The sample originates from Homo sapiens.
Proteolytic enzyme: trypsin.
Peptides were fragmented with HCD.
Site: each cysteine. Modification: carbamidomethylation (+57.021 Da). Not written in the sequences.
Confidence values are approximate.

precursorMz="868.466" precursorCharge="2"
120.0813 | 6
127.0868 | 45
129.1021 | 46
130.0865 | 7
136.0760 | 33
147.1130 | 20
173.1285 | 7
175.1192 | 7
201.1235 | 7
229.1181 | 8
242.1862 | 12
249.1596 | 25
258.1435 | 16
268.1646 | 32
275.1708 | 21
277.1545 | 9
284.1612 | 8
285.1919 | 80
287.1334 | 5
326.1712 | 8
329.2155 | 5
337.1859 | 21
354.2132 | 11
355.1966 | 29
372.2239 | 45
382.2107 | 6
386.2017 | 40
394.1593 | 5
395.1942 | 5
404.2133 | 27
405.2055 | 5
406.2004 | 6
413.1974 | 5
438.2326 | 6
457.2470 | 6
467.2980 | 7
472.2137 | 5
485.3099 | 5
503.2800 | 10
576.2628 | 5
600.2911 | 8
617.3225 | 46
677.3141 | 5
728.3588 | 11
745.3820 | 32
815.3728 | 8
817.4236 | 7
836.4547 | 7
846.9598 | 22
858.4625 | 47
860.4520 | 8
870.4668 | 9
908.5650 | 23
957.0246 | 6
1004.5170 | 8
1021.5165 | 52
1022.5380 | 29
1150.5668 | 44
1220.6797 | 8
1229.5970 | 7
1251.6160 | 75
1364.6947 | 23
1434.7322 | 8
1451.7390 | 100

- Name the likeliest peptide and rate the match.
  (carb)-IKSLTEYLQNVEQK
How sure: 98%

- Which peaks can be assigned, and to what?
  y1+ 147.1130
y2+ 275.1708
y3+ 404.2133
y4+ 503.2800
y5+ 617.3225
y6+ 745.3820
y7+ 858.4625
y8+ 1021.5165
y9+ 1150.5668
y10+ 1251.6160
y11+ 1364.6947
y12+ 1451.7390
b2+ 285.1919
b3+ 372.2239
b4+ 485.3099
y1-NH3+ 130.0865
y2-NH3+ 258.1435
y3-H2O+ 386.2017
y5-NH3+ 600.2911
y6-NH3+ 728.3588
b2-NH3+ 268.1646
b3-H2O+ 354.2132
b3-NH3+ 355.1966
b4-H2O+ 467.2980
b7-H2O+ 860.4520
a1+ 129.1021
internal-SL-CO 173.1285
internal-SL 201.1235
internal-VE 229.1181
internal-YL-CO 249.1596
internal-YL 277.1545
internal-KSL 329.2155
internal-TEY 394.1593
imm. Y 136.0760

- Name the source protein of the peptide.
  Kinesin-1 heavy chain (KIF5B, P33176), residues 643 to 656.